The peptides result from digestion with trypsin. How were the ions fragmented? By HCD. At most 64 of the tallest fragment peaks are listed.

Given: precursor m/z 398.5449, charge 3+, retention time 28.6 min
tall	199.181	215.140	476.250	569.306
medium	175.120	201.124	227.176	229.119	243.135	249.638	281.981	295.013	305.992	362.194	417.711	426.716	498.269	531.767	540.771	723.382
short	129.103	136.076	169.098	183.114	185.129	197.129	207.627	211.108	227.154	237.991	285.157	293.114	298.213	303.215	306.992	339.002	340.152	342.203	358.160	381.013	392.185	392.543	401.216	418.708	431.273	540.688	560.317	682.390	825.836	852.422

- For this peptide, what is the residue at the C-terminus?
  Arginine, i.e. R.

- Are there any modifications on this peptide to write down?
  No modifications to list.

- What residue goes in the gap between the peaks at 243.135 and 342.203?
  The spacing comes out at 99.068. That corresponds to valine (V), residue mass 99.068.

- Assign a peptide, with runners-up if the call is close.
  LEVEYEQKR (prob. 0.99)

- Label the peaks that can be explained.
  y1 at 175.120 | y2 at 303.215 | y3 at 431.273 | y4 at 560.317 | y5 at 723.382 | y5++ at 362.194 | y6 at 852.422 | y6++ at 426.716 | y7++ at 476.250 | y8++ at 540.771 | b2 at 243.135 | b3 at 342.203 | y3-NH3++ at 207.627 | y6-H2O++ at 417.711 | y8-H2O++ at 531.767 | a2 at 215.140 | parent-H2O+++ at 392.543 | int(EV-CO) at 201.124 | int(EV-H2O) at 211.108 | int(EV) at 229.119 | int(EY) at 293.114 | int(EVE-H2O) at 340.152 | int(EVE) at 358.160 | int(VEY) at 392.185 | imm. Y at 136.076

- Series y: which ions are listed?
  y1, y2, y3, y4, y5, y6, y7 and y8.

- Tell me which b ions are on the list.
  b2 and b3.

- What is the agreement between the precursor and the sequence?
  +3.4 ppm, based on a calculated m/z of 398.5435.

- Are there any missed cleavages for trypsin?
  Yes; the enzyme missed 1, after K8.